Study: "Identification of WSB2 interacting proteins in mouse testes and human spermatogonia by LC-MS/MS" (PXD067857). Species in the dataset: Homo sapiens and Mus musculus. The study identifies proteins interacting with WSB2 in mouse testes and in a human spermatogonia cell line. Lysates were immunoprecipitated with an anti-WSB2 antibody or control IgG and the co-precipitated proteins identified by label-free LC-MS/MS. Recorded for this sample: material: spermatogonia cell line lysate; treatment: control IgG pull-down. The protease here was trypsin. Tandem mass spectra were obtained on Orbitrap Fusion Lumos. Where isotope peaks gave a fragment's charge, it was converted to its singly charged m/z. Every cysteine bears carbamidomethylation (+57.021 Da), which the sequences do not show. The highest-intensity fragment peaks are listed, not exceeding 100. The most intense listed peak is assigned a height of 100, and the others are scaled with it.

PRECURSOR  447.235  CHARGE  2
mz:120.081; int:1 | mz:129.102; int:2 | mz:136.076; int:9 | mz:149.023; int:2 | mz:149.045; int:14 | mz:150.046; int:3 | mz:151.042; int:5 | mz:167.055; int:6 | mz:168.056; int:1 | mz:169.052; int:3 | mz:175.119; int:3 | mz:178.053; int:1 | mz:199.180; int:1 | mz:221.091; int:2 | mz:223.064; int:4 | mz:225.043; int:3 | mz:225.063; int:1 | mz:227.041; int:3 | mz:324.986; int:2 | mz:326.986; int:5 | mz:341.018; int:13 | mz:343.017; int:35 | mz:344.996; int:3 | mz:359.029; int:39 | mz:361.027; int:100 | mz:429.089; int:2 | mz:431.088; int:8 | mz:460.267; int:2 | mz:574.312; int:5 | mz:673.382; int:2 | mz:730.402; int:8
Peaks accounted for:
175.119,y1+
460.267,y3+
574.312,y4+
673.382,y5+
730.402,y6+
221.091,b2+
136.076,Imm-Y
Best match: YGVNWVR, high, 90%
Molecular formula: C42H60N12O10; Calculated mass: 892.4555 Da; Share of listed intensity explained: 11%; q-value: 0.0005